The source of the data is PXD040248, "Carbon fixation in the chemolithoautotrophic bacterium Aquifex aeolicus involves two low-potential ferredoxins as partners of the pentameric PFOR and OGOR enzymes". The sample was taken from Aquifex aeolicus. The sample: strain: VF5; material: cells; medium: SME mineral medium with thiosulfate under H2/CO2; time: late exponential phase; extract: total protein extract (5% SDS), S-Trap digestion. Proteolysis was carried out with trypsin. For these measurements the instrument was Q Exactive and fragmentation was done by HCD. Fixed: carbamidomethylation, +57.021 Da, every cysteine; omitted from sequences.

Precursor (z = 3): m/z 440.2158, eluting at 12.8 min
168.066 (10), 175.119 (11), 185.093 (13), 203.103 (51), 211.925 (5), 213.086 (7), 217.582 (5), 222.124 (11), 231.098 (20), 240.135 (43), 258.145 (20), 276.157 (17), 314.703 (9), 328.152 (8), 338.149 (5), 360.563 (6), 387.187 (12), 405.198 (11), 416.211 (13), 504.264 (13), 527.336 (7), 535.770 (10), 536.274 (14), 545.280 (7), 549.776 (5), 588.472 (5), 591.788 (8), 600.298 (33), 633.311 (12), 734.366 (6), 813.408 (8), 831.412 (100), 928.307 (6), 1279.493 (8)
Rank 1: TEEKPTEVEEK, probability 99%
PTMs: none | Elemental formula: C55H91N13O24 | Measured neutral mass: 1317.626 Da | Residues the ladder does not order: T1-E2, E3-K4, E10-K11
Assignments:
* 203.103 = y3++
* 213.086 = b2-H2O
* 231.098 = b2
* 258.145 = y2-H2O
* 276.157 = y2
* 328.152 = int(PTE)
* 387.187 = y3-H2O
* 405.198 = y3
* 416.211 = y7++
* 504.264 = y4
* 535.770 = y9-H2O++
* 600.298 = y10-H2O++
* 633.311 = y5
* 734.366 = y6
* 813.408 = y7-H2O
* 831.412 = y7